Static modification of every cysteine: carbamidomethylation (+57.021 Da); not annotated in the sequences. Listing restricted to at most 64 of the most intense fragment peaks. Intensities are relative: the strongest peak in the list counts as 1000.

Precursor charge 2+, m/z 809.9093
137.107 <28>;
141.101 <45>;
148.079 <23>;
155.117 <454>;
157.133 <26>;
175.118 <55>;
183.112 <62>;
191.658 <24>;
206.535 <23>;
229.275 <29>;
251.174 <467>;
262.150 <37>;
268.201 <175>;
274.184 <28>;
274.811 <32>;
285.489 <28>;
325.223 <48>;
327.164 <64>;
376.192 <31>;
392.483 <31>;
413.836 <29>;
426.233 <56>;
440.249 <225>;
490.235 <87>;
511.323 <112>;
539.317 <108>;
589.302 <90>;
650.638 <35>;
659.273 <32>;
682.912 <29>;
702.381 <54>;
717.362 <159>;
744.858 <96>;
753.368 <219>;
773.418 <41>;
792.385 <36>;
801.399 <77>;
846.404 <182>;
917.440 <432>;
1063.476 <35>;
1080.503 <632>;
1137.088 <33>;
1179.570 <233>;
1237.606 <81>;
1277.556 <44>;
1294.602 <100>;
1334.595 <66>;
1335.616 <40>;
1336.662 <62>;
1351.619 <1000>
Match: [+26.0157]-IKGDVYAEQVNNSR
Reliability: 0.40
Other candidates: anything else (0.60)
Precursor neutral mass: 1617.804 Da
What each peak is: y(1) at 175.12, b(2)-NH3 at 251.17, y(2) at 262.15, b(2) at 268.20, b(3) at 325.22, y(3) at 376.19, b(4) at 440.25, y(4) at 490.24, a(5) at 511.32, b(5) at 539.32, y(5) at 589.30, b(6) at 702.38, y(6) at 717.36, b(7) at 773.42, prec-NH3++ at 801.40, y(7) at 846.40, y(8) at 917.44, y(9)-NH3 at 1063.48, y(9) at 1080.50, y(10) at 1179.57, y(11) at 1294.60, y(12)-NH3 at 1334.60, y(12) at 1351.62

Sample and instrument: Sample from Flavobacterium johnsoniae UW101. Conditions of this sample: strain: UW101; extract: SDS-PAGE gel bands, trypsin digest. Peptides were generated by digestion with trypsin. Acquisition instrument: Orbitrap Fusion Lumos.